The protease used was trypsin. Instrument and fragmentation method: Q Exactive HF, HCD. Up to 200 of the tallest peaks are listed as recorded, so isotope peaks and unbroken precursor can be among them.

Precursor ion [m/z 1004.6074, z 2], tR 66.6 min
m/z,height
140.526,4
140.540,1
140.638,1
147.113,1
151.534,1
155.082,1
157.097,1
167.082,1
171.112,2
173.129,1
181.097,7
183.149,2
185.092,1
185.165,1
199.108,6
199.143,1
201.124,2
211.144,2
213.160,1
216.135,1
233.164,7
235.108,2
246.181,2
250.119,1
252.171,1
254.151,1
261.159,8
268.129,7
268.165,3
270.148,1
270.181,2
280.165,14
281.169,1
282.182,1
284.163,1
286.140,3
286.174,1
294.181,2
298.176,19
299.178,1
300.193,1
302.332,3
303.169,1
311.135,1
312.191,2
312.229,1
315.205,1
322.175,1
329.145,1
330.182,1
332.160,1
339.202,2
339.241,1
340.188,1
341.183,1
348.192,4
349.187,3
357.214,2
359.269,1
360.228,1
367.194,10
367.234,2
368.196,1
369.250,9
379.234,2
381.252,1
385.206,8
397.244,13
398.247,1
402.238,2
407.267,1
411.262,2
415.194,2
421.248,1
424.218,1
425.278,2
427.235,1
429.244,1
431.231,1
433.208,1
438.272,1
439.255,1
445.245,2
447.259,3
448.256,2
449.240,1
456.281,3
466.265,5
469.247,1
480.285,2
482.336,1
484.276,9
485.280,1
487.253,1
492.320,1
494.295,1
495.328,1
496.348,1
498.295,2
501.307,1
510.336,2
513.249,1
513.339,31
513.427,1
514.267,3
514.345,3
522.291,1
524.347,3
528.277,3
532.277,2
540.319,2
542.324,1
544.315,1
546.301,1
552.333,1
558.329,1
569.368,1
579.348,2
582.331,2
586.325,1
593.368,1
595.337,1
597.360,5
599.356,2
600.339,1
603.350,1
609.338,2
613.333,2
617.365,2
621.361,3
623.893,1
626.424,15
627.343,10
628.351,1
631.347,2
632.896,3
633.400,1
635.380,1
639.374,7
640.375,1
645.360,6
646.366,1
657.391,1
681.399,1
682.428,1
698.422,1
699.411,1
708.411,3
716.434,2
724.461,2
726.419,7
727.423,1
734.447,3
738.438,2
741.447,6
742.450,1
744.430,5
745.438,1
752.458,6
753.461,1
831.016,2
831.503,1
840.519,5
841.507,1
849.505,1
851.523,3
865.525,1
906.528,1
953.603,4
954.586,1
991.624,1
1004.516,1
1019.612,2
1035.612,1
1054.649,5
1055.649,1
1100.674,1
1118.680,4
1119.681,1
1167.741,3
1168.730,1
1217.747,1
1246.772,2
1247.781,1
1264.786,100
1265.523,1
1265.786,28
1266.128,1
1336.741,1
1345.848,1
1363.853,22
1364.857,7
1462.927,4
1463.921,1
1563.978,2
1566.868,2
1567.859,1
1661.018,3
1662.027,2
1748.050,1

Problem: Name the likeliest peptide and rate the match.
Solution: LFSPTVVPLTLVDLPGLVK
Confidence in the match: high

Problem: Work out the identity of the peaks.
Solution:
- y1, 147.113
- internal-PG, 155.082
- internal-SP-CO, 157.097
- internal-SP-H2O, 167.082
- internal-GL, 171.112
- internal-TV-CO, 173.129
- internal-PT-H2O, 181.097
- internal-PL-CO, 183.149
- internal-SP, 185.092
- internal-LV-CO, 185.165
- internal-PT, 199.108
- internal-VV, 199.143
- internal-TV, 201.124
- internal-PL, 211.144
- internal-LV, 213.160
- a2, 233.164
- internal-FS, 235.108
- y2, 246.181
- b2, 261.159
- internal-SPT-H2O, 268.129
- internal-LPG, 268.165
- internal-GLV, 270.181
- internal-PTV-H2O, 280.165
- internal-PTV-H2O iso1, 281.169
- internal-TVV-H2O, 282.182
- internal-SPT, 286.140
- internal-PLT-H2O, 294.181
- internal-PTV, 298.176
- internal-PTV iso1, 299.178
- internal-TVV, 300.193
- internal-PLT, 312.191
- b3-H2O, 330.182
- internal-FSP, 332.160
- b3, 348.192
- y3, 359.269
- internal-PGLV, 367.234
- internal-LPGL, 381.252
- internal-SPTV, 385.206
- internal-PTVV, 397.244
- internal-PTVV iso1, 398.247
- internal-VPLT, 411.262
- internal-PLTL, 425.278
- b4-H2O, 427.235
- internal-FSPT, 433.208
- b4, 445.245
- internal-PTVVP, 494.295
- y5, 513.339
- y5 iso1, 514.345
- internal-PLTLV, 524.347
- b5-H2O, 528.277
- a6, 617.365
- y12-H2O++, 623.893
- y6, 626.424
- b6-H2O, 627.343
- b6-H2O iso1, 628.351
- y12++, 632.896
- y12++ iso1, 633.400
- internal-PLTLVD, 639.374
- internal-PLTLVD iso1, 640.375
- b6, 645.360
- b6 iso1, 646.366
- y13++, 682.428
- a7, 716.434
- b7-H2O, 726.419
- b7-H2O iso1, 727.423
- y7, 741.447
- y7 iso1, 742.450
- b7, 744.430
- b7 iso1, 745.438
- y16++, 831.016
- y8, 840.519
- y17-H2O++, 865.525
- y9, 953.603
- y10, 1054.649
- y10 iso1, 1055.649
- y11, 1167.741
- y12-H2O, 1246.772
- y12-H2O iso1, 1247.781
- y12, 1264.786
- y12 iso1, 1265.786
- y13-H2O, 1345.848
- y13, 1363.853
- y13 iso1, 1364.857
- y14, 1462.927
- y14 iso1, 1463.921
- y15, 1563.978
- y16, 1661.018
- y16 iso1, 1662.027
- y17, 1748.050

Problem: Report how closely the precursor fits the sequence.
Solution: The theoretical value, m/z 1004.6083, yields a relative error of -0.9 ppm.

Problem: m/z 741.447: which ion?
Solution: m/z 741.447: y7, the last 7 residues (DLPGLVK), charge 1+.